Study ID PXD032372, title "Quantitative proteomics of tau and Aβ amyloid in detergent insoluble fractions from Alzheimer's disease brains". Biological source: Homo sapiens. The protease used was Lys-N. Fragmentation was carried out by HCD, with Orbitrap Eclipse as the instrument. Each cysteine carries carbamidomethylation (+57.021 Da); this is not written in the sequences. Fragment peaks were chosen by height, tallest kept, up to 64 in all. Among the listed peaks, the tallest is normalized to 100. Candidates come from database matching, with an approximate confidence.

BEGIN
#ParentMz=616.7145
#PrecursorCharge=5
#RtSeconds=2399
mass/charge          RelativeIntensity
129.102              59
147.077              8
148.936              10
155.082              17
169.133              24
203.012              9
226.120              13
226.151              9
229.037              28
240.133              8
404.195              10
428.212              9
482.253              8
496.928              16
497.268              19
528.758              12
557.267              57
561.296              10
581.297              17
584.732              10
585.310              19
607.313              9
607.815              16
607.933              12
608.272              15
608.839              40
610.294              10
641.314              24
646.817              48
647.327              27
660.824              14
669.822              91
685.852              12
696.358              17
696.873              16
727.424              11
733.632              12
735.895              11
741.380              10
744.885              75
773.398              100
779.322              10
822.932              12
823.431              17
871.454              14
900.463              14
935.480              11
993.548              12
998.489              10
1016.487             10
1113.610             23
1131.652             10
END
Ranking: {"KSGDRGETGPAGPAGPVGPVGARGPAGPQGPRGD": "90%"}
PTMs: none | Elemental formula: C128H207N45O44 | Precursor error: +0.6 ppm | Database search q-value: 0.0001 | Stretches of unproven order: K1-A11, G21-D34
What each peak is:
ion	m/z
y(14)^2	646.817
y(15)^2	696.358
y(16)^2	744.885
y(16)^3	496.928
y(17)^2	773.398
y(18)^2	822.932
y(19)^2	871.454
y(19)^3	581.297
y(21)^2	935.480
b(11)^2	528.758
b(12)^2	557.267
b(13)^3	404.195
b(14)^2	641.314
b(15)^2	669.822
y(16)-H2O^2	735.895
b(15)-H2O^2	660.824
int(GP)	155.082
int(PQ)	226.120
y(18)^2 13C	823.431